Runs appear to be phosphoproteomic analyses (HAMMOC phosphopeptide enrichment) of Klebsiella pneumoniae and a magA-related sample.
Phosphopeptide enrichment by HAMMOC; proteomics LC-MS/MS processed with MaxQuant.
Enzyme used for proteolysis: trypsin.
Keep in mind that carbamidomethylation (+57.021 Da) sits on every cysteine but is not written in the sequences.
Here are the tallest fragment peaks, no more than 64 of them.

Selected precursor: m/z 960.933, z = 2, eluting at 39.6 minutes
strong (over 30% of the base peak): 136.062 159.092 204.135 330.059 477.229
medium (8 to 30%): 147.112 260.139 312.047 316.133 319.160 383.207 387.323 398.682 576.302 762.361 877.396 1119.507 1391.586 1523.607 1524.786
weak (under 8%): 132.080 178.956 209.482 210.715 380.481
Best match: ITWEGSQNQDADVSADGK (0.99)
Mods: none
Molecular formula: C79H121N23O33
Calculated monoisotopic mass: 1919.8497 Da
Backbone bonds with an ion: 9 of 17
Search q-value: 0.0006
Neutral mass: 1919.851 Da
Peak labels:
147.11 y1+
159.09 Imm-W
204.14 y2+
319.16 y3+
383.21 b3-H2O+
477.23 y5+
576.30 y6+
762.36 y8+
877.40 y9+
1119.51 y11+
1391.59 y14+